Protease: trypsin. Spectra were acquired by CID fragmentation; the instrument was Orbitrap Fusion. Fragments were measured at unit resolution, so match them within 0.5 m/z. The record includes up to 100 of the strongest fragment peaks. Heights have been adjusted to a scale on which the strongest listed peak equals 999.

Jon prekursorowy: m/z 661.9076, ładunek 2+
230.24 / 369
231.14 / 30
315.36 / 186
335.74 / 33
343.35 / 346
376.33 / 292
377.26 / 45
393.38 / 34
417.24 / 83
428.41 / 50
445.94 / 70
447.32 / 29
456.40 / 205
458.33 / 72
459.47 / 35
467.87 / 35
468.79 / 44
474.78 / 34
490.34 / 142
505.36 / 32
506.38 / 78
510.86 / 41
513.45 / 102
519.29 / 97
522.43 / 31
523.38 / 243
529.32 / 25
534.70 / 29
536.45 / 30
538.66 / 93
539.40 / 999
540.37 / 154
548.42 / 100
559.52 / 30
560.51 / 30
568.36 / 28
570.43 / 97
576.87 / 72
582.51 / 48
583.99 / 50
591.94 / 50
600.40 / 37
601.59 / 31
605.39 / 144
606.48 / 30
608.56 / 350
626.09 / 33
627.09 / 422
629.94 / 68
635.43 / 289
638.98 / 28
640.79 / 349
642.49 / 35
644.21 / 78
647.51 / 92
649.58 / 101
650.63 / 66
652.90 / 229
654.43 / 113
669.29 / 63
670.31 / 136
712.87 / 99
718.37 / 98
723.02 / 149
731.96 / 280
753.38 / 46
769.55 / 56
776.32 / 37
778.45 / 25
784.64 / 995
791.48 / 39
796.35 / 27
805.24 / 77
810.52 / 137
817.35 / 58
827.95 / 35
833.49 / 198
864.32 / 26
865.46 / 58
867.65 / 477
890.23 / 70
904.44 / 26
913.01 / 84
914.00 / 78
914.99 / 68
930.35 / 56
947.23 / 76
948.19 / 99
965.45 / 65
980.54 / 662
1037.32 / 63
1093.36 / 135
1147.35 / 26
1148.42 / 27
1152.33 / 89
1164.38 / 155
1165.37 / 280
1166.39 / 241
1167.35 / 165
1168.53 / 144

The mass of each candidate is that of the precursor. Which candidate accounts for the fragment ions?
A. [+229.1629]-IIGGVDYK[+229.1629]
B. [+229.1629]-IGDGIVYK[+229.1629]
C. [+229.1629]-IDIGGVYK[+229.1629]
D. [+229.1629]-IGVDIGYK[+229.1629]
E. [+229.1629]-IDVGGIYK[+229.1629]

Chosen: A ([+229.1629]-IIGGVDYK[+229.1629]). In terms of matched b and y ions, the counts are 15 for A, 7 for B, 9 for C, 7 for D and 10 for E.

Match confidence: very strong
Fragment annotation: 539.40 y2 | 784.64 b6 | 980.54 y7 | 867.65 y6 | 343.35 b1 | 376.33 y1 | 652.90 prec-H2O++ | 456.40 b2 | 315.36 a1 | 540.37 y2 M+1 | 810.52 y5 | 654.43 y3 | 513.45 b3 | 570.43 b4 | 428.41 a2 | 522.43 y2-NH3